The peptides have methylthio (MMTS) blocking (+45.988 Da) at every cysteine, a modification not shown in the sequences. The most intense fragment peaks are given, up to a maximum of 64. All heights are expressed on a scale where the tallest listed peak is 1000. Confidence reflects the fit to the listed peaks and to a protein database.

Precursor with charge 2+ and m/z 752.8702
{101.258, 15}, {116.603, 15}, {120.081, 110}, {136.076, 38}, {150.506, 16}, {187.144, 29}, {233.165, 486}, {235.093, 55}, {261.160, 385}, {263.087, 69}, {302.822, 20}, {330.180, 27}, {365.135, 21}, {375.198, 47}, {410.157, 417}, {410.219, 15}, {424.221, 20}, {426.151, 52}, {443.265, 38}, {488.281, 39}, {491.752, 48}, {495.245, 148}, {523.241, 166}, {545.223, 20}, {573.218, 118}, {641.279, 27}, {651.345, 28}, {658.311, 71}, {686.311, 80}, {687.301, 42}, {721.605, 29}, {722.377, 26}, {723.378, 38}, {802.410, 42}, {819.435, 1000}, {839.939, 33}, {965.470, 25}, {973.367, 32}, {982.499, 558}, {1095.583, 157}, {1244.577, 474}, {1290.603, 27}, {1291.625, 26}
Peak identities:
120.081  immonium F
136.076  immonium Y
233.165  a2
235.093  int(IC-CO)
261.160  b2
263.087  int(IC)
375.198  y3
410.157  b3
410.219  y7^2
426.151  int(CIY)
488.281  y4
491.752  y8^2
495.245  a4
523.241  b4
651.345  y5
658.311  a5
686.311  b5
722.377  y6
802.410  y7-NH3
819.435  y7
965.470  y8-NH3
982.499  y8
1095.583  y9
1244.577  b10
Candidates:
#1 FICIYPAYLNNK, high
PTMs: only the fixed ones | Calculated monoisotopic mass: 1503.7254 Da | Share of listed intensity explained: 88% | Backbone bonds with an ion: 9 of 11 | Organism: Homo sapiens | Observed mass: 1503.726 Da

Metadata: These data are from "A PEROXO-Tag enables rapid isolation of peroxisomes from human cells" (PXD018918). Biological source: Homo sapiens. The study introduces a peroxisome-targeted 3XHA epitope tag (PEROXO-Tag) and an anti-HA immunoprecipitation workflow for rapid isolation of peroxisomes from HEK293T cells, characterised by proteomics. The sample: strain: HEK293T; material: whole-cell lysate; extract: none (whole-cell digest); pool: Control-PEROXO and HA-PEROXO cells combined, high pH fractionated. The peptides come from proteins digested with trypsin. The instrument used was Q Exactive HF-X.